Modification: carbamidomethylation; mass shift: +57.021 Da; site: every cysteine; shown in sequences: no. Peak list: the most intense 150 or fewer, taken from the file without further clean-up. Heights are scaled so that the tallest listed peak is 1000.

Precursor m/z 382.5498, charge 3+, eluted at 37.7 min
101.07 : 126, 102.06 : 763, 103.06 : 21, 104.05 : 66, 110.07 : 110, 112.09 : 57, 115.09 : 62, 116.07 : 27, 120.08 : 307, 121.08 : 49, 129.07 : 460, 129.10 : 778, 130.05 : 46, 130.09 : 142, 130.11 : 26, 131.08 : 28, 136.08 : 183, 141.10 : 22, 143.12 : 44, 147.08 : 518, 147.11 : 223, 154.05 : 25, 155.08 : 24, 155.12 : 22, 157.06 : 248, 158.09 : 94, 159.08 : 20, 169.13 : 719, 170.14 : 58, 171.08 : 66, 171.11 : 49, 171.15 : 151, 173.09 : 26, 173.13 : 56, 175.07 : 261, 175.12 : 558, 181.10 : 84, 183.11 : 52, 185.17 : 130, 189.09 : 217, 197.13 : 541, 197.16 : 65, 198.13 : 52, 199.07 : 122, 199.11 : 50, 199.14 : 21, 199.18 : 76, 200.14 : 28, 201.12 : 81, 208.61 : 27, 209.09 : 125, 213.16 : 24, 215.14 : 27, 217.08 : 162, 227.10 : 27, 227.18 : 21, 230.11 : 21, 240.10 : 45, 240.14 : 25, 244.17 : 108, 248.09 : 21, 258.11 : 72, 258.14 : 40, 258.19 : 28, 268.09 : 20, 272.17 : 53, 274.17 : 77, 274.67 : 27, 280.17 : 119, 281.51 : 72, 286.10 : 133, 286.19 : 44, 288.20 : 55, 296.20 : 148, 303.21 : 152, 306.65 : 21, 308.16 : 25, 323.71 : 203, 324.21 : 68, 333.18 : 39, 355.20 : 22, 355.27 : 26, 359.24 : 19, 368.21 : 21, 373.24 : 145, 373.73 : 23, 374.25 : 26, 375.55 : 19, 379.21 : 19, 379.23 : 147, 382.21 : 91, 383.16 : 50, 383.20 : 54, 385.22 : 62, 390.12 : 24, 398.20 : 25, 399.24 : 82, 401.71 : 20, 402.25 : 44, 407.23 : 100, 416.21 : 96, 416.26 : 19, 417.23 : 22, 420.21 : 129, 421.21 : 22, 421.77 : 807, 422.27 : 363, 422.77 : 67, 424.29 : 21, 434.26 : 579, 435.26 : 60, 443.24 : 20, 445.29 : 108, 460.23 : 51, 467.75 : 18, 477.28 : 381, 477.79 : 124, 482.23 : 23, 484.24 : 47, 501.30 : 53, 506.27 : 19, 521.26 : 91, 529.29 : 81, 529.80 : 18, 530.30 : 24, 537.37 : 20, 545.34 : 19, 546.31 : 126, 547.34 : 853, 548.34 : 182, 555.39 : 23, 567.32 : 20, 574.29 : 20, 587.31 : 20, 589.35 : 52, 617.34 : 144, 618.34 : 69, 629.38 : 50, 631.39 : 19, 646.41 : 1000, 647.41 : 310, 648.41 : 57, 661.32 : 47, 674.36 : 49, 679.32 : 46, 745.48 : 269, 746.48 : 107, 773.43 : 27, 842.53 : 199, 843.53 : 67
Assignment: SSEPVVIMKR
Confidence: 0.99
Alternatives: none found
Elemental formula: C49H88N14O15S
Cleavages seen: 9 of 9
From protein: Proliferation marker protein Ki-67 (MKI67, P46013)
Protein positions: 3041-3050
Taxon: Homo sapiens
Neutral mass: 1144.628 Da
Order taken from the database: none
Annotated peaks:
  175.12 y1
  303.21 y2
  434.26 y3
  547.34 y4
  274.17 y4^2
  646.41 y5
  323.71 y5^2
  745.48 y6
  373.24 y6^2
  842.53 y7
  421.77 y7^2
  281.51 y7^3
  529.80 y9^2
  175.07 b2
  158.09 y1-NH3
  286.19 y2-NH3
  417.23 y3-NH3
  629.38 y5-NH3
  477.28 y8-H2O^2
  157.06 b2-H2O
  286.10 b3-H2O
  482.23 b5-H2O
  147.08 a2
  169.13 internal PV-CO
  171.15 internal VV-CO
  185.17 internal VI-CO
  189.09 internal SE-CO
  197.13 internal PV
  199.07 internal SE-H2O
  199.11 internal EP-CO
  199.14 internal VV
  209.09 internal EP-H2O
  213.16 internal VI
  217.08 internal SE
  227.10 internal EP
  296.20 internal PVV
  102.06 immonium E
  104.05 immonium M
  112.09 immonium R-NH3
  103.06 immonium E isotope
  170.14 internal PV-CO isotope
  198.13 internal PV isotope
  274.67 y4^2 isotope
  324.21 y5^2 isotope
  422.27 y7^2 isotope
  422.77 y7^2 2nd isotope
  435.26 y3 isotope
  477.79 y8-H2O^2 isotope
  548.34 y4 isotope
  647.41 y5 isotope
  648.41 y5 2nd isotope
  746.48 y6 isotope
  843.53 y7 isotope

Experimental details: The sample originates from Homo sapiens. Sample conditions: strain: K562; material: nuclear fraction; extract: total protein; method: nanoLC-MS/MS Q Exactive Plus, data-dependent. Digestion: trypsin. MS2 fragmentation method: HCD.